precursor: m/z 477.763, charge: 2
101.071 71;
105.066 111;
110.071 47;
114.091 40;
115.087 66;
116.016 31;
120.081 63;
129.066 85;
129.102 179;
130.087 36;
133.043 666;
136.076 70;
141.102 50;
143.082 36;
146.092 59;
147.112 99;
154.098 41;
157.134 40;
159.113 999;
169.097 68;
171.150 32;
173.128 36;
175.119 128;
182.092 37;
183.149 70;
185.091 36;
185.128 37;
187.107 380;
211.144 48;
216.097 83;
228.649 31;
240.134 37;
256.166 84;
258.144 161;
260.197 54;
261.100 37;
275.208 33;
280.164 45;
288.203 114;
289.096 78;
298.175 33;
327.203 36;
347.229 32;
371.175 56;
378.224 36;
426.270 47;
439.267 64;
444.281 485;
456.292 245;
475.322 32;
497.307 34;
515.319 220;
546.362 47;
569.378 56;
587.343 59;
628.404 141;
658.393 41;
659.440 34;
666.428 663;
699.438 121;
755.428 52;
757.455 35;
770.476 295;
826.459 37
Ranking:
1. GAC[Carbamidomethyl]PLPALR | 0.99
Chemical formula: C41H71N13O11S | Calculated monoisotopic mass: 953.5117 Da | Bonds covered: 6 of 8 | From protein: Indole-3-glycerol phosphate synthase (trpC, Q1LIH3) | Residues: 120-128 | Observed mass: 953.511 Da
Matched peaks:
a2: 101.07
b2: 129.07
immonium C(cam): 133.04
y1: 175.12
y4²⁺: 228.65
a3: 261.10
y2: 288.20
b3: 289.10
int. C[Carbamidomethyl]PL: 371.18
y4-NH3: 439.27
y4: 456.29
y5: 569.38
y6: 666.43
y7: 826.46

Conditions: The sample originates from Cupriavidus metallidurans CH34. Proteins were proteolysed with trypsin. Fragmentation: HCD; instrument: Orbitrap Exploris 480.